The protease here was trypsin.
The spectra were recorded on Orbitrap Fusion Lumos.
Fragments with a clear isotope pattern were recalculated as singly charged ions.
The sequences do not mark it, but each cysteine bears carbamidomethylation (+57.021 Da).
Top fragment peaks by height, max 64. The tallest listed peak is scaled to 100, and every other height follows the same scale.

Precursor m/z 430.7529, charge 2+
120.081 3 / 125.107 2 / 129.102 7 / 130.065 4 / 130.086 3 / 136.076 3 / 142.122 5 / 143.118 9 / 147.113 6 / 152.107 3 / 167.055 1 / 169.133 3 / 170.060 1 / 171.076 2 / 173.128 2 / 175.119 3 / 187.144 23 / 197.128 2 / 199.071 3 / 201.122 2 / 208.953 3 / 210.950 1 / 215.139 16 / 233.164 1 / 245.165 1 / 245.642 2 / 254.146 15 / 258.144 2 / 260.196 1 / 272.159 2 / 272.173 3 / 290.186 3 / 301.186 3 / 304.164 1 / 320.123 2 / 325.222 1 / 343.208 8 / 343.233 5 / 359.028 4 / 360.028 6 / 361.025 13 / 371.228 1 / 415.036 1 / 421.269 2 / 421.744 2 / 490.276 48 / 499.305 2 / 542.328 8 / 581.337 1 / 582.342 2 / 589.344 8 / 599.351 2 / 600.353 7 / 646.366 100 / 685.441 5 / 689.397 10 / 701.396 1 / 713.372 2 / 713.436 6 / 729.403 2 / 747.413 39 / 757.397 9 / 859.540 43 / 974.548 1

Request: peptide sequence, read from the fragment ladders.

The precursor appears at m/z 430.7529 with charge 2+; its neutral mass is 859.491 Da.

y fragments, read from the C-terminus, starting with one water and one proton (19.018):
y1 175.119: +156.101 = R
y2 272.173: +97.054 = P
y3 343.208: +71.035 = A
y4 490.276: +147.068 = F
y ion 646.366: +156.090 = a gap that fits R, or G + V (order open)
y ion 747.413: +101.047 = T
Last y -> MH+ (whole peptide): 113.09 = L/I

Starting from a proton (1.007), the b series reads from the N-terminus:
b2 215.139: +214.132 = a gap that fits L/I + T (order open)
b3 272.159: +57.020 = G
b4 371.228: +99.069 = V

Result: LTGVFAPR, 859.492 Da (calculated). The ladders do not distinguish L from I.

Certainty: 0.99
Peaks accounted for:
m/z 120.081: immonium F
m/z 175.119: y1
m/z 187.144: a2
m/z 197.128: b2-H2O
m/z 215.139: b2
m/z 245.642: y4(2+)
m/z 254.146: b3-H2O
m/z 258.144: internal TGV
m/z 272.159: b3
m/z 272.173: y2
m/z 304.164: internal GVF
m/z 343.208: y3
m/z 343.233: a4
m/z 371.228: b4
m/z 421.744: precursor-H2O(2+)
m/z 490.276: y4
m/z 646.366: y6
m/z 729.403: y7-H2O
m/z 747.413: y7